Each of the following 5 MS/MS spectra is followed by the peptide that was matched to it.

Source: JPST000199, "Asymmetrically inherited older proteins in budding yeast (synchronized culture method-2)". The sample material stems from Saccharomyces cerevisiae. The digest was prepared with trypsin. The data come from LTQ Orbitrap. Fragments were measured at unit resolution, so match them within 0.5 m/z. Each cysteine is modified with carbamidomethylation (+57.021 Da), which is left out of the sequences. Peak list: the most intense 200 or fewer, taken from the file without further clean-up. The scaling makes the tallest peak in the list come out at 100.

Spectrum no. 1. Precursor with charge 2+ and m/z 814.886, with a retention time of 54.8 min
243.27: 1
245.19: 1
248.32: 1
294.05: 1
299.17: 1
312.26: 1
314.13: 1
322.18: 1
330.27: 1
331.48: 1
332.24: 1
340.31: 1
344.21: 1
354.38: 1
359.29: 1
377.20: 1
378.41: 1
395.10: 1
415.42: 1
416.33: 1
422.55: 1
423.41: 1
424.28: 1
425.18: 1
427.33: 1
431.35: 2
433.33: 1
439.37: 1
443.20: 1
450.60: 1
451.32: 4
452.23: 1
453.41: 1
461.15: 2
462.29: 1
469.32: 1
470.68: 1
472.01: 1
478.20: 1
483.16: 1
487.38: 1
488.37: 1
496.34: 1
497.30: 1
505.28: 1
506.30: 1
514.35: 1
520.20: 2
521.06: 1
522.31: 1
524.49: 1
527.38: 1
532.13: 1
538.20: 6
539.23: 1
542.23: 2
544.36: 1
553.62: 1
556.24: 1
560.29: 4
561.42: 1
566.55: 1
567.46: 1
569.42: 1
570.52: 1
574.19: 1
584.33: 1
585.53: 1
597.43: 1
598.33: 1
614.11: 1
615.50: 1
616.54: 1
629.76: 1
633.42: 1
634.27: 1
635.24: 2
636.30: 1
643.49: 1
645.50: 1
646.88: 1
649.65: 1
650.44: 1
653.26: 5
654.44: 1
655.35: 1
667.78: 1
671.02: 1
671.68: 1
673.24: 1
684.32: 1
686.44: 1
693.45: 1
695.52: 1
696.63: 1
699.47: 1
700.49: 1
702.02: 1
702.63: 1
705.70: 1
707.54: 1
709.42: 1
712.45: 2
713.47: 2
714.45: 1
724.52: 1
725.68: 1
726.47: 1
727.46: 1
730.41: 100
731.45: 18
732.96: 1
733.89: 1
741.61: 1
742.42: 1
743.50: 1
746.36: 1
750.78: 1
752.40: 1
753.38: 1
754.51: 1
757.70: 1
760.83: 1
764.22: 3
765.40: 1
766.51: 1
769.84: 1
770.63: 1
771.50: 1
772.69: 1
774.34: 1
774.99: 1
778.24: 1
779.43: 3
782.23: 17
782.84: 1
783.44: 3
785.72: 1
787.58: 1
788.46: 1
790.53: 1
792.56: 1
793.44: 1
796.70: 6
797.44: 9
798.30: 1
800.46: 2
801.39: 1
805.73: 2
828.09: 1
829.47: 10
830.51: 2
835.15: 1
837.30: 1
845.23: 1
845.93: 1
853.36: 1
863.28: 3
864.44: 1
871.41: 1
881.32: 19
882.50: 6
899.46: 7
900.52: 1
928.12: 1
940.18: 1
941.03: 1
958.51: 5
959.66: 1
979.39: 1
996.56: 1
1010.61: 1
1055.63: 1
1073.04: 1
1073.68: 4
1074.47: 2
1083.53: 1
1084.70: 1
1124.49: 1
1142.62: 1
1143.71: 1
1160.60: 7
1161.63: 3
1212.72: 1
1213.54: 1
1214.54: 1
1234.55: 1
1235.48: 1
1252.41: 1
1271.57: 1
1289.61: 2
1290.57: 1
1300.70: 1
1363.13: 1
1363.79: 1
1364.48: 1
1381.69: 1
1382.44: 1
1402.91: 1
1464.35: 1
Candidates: {"EPIESDEVPQQETK": "99%"}
Interpreted peaks: 730.41 y6; 829.47 y7; 958.51 y8; 1073.68 y9; 1160.60 y10; 899.46 b8; 451.32 b4-H2O; 538.20 b5-H2O; 653.26 b6-H2O; 782.23 b7-H2O; 881.32 b8-H2O; 452.23 b4-H2O+i; 539.23 b5-H2O+i; 654.44 b6-H2O+i; 731.45 y6+i; 830.51 y7+i; 882.50 b8-H2O+i; 900.52 b8+i; 959.66 y8+i; 1161.63 y10+i

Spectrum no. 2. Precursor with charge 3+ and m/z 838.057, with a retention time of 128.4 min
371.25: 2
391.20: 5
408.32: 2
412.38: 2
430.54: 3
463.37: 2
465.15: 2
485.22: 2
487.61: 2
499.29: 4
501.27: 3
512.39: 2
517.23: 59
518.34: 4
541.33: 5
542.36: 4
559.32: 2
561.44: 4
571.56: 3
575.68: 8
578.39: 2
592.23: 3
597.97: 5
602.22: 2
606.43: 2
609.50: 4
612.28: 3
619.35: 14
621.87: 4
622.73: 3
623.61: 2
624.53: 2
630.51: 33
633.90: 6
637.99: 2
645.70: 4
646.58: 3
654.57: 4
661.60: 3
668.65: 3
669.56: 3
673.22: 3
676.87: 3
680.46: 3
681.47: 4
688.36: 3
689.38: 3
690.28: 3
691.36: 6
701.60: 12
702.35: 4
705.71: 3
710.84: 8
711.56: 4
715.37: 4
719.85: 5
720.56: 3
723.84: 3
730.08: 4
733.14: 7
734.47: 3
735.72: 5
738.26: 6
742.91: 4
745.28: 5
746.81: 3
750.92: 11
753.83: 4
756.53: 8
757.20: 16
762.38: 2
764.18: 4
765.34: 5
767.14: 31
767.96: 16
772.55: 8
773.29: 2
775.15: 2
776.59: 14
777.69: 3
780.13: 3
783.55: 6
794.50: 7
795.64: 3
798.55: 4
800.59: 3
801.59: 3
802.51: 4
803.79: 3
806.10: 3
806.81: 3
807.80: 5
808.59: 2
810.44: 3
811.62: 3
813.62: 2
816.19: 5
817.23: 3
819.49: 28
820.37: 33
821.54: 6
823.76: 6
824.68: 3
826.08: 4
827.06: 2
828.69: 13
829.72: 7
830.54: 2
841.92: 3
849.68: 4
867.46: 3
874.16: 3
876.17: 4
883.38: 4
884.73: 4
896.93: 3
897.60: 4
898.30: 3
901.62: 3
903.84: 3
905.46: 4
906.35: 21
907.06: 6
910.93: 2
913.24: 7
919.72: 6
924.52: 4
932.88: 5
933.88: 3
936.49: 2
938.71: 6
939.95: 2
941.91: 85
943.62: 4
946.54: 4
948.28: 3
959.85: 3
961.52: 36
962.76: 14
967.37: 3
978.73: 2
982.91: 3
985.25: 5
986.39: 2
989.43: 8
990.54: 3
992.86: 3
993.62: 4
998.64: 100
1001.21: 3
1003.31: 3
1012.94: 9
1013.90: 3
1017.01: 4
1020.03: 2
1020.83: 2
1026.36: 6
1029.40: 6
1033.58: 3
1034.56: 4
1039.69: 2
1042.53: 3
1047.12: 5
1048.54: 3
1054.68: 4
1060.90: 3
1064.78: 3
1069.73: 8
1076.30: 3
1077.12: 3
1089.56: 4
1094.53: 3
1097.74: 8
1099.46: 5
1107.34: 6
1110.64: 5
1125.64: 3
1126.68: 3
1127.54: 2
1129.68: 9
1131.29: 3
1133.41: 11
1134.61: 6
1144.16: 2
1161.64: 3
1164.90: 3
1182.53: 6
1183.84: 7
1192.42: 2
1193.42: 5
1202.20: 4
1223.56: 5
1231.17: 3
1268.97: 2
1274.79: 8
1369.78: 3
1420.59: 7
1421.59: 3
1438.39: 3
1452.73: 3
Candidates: {"DEPNYTENFIQSIMEAIPEGSK": "99%"}
Interpreted peaks: 517.23 y5; 630.51 y6; 701.60 y7; 961.52 y9; 1161.64 y11; 619.35 b5; 776.59 b13^2; 906.35 b15^2; 941.91 b16^2; 998.64 b17^2; 518.34 y5+i

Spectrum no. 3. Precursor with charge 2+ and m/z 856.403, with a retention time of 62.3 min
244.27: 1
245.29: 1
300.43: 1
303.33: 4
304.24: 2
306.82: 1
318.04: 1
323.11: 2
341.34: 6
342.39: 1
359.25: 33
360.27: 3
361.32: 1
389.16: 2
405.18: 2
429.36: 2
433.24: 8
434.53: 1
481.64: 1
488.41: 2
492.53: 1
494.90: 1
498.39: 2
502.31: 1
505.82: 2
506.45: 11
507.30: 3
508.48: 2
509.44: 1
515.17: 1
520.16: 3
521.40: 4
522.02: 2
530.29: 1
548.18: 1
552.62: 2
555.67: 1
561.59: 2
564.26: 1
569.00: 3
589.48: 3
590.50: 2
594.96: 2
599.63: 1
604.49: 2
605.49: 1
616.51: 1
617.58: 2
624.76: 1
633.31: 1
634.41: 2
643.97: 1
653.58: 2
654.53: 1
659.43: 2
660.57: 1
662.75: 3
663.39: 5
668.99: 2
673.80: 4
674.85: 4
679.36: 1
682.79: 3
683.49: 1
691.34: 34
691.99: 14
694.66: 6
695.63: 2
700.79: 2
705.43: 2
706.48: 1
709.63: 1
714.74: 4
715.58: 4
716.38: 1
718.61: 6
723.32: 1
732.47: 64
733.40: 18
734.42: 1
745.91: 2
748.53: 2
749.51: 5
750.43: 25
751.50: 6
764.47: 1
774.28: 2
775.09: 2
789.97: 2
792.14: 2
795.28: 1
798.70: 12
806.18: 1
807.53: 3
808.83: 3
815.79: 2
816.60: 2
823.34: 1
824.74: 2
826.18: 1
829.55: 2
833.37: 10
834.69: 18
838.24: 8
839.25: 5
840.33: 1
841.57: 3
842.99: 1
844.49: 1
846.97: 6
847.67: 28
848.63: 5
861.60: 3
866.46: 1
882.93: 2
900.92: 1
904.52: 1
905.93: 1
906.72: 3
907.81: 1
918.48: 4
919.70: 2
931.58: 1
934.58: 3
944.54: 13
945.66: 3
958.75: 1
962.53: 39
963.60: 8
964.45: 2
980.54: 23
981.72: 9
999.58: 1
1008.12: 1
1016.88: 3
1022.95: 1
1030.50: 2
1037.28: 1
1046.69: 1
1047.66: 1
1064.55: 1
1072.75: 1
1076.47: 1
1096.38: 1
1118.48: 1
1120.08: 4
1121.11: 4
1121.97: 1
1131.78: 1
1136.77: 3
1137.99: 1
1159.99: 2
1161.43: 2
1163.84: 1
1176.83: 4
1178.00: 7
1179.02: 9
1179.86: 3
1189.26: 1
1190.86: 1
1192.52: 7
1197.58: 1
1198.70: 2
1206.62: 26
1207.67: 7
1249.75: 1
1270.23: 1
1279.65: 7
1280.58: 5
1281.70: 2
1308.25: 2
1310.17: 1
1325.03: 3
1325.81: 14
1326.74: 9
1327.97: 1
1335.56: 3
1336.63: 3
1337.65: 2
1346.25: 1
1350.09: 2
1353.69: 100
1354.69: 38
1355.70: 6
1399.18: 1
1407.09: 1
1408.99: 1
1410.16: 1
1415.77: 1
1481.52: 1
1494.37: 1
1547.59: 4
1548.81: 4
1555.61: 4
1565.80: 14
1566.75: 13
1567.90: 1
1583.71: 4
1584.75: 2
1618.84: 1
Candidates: {"RFESPDETPFFPDK": "99%"}
Interpreted peaks: 359.25 y3; 506.45 y4; 750.43 y6; 980.54 y8; 1279.65 y11; 304.24 b2; 433.24 b3; 732.47 b6; 861.60 b7; 962.53 b8; 1206.62 b10; 1353.69 b11; 1565.80 b13; 341.34 y3-H2O; 488.41 y4-H2O; 944.54 b8-H2O; 833.37 a7 or y7-H2O; 847.67 prec-H2O^2; 360.27 y3+i; 507.30 y4+i; 751.50 y6+i; 945.66 b8-H2O+i; 981.72 y8+i; 1207.67 b10+i; 1280.58 y11+i; 1354.69 b11+i; 1566.75 b13+i

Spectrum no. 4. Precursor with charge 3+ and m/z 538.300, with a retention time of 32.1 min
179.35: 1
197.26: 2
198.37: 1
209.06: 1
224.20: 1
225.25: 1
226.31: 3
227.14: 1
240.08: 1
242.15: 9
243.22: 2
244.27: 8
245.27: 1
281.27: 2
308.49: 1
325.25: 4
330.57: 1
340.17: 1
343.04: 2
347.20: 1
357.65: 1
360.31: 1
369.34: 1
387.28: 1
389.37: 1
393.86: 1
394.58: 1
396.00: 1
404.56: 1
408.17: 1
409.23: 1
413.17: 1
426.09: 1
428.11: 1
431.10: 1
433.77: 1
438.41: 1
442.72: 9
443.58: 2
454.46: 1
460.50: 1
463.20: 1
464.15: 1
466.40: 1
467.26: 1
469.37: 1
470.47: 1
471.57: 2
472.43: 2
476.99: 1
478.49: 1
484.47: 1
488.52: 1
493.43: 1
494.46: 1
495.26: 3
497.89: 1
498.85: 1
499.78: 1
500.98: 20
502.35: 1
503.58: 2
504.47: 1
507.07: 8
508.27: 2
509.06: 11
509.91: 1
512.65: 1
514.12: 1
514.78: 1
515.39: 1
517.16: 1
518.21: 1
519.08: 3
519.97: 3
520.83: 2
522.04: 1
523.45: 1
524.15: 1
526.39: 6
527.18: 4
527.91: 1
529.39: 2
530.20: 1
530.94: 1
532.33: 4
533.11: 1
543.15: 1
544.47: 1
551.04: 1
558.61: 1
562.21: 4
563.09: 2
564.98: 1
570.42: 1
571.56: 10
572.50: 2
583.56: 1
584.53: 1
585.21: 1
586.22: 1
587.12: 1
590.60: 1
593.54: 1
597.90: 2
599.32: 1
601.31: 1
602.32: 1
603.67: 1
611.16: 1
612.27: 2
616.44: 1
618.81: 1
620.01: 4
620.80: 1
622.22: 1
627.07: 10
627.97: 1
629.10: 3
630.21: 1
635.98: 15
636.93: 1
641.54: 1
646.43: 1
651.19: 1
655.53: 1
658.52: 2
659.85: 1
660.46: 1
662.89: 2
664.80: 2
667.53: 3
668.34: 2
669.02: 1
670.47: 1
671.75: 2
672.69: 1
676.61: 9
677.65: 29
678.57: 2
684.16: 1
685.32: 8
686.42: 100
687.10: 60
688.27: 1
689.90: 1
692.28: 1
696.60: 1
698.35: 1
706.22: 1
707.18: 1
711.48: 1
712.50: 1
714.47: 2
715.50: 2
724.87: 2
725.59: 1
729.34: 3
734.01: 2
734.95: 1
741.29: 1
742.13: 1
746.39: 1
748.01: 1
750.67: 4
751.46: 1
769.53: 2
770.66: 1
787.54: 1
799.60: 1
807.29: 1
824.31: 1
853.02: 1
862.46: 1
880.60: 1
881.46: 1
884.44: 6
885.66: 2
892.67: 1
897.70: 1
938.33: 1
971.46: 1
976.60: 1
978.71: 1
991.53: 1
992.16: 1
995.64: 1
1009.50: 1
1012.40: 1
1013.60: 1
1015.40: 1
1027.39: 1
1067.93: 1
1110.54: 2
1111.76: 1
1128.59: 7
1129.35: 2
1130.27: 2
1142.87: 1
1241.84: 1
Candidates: {"IKTEEKPEETAIPK": "99%"}
Interpreted peaks: 244.27 y2; 529.39 y5; 884.44 y8; 442.72 y8^2; 507.07 y9^2; 571.56 y10^2; 635.98 y11^2; 686.42 y12^2; 750.67 y13^2; 500.98 y13^3; 242.15 b2; 343.04 b3; 729.34 b6; 629.10 b11^2; 685.32 b12^2; 627.07 y11-H2O^2; 325.25 b3-H2O; 676.61 b12-H2O^2; 724.87 b13-H2O^2; 677.65 y12-H2O^2 or y12-NH3^2; 532.33 prec-H2O^3

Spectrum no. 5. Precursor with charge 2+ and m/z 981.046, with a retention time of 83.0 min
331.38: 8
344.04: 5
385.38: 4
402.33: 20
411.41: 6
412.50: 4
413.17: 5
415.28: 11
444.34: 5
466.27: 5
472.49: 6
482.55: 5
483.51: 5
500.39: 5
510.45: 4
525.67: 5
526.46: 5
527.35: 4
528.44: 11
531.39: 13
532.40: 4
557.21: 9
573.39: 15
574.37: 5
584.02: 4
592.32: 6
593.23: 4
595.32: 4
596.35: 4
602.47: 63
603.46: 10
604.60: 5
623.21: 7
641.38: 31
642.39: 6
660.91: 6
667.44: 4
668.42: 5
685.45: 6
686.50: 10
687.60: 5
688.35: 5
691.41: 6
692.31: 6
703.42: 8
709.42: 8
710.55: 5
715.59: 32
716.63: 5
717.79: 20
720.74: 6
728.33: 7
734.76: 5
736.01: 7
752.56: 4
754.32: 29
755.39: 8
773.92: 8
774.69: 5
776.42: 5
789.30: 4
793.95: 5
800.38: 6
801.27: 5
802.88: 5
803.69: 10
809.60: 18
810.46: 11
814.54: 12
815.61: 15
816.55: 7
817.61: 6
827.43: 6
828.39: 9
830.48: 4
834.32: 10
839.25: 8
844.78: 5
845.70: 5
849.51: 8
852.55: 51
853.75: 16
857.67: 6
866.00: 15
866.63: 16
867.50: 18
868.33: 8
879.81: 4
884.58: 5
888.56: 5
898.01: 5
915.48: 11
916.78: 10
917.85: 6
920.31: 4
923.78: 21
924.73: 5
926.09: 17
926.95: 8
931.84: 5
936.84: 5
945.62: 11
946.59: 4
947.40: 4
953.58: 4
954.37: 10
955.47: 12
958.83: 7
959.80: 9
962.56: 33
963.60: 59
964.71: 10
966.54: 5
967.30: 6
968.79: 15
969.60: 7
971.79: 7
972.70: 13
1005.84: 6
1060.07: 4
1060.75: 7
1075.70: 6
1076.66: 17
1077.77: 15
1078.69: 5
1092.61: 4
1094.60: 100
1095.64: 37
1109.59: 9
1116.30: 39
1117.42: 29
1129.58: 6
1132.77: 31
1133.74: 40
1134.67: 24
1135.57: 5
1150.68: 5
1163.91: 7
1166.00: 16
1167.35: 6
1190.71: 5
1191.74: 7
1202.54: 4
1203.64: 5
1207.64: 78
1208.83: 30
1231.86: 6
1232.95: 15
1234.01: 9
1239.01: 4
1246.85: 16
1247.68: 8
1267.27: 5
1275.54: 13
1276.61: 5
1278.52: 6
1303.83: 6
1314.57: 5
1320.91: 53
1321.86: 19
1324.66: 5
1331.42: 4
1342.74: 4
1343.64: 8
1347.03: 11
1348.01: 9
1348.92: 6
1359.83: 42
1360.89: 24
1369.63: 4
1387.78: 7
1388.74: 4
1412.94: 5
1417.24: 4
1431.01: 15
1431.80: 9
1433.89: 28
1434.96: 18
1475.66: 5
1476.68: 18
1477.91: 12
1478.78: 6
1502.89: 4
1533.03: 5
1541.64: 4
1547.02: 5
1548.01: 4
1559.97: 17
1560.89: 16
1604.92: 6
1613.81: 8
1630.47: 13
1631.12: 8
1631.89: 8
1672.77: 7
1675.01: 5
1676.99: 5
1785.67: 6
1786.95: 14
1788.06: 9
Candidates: {"DDIAILLINQHIAENIR": "99%"}
Interpreted peaks: 402.33 y3; 531.39 y4; 602.47 y5; 715.59 y6; 852.55 y7; 1094.60 y9; 1207.64 y10; 1320.91 y11; 1433.89 y12; 1547.02 y13; 809.60 y14^2; 866.00 y15^2; 923.78 y16^2; 415.28 b4; 528.44 b5; 641.38 b6; 867.50 b8; 1109.59 b10; 1246.85 b11; 1359.83 b12; 1431.01 b13; 1559.97 b14; 1786.95 b16; 1076.66 y9-H2O; 1190.71 y10-NH3; 1412.94 b13-H2O; 500.39 a5; 963.60 b9-H2O or y8-NH3; 532.40 y4+i; 603.46 y5+i; 642.39 b6+i; 716.63 y6+i; 853.75 y7+i; 868.33 b8+i; 1077.77 y9-H2O+i; 1095.64 y9+i; 1208.83 y10+i; 1247.68 b11+i; 1321.86 y11+i; 1360.89 b12+i; 1434.96 y12+i; 1548.01 y13+i; 1560.89 b14+i; 1788.06 b16+i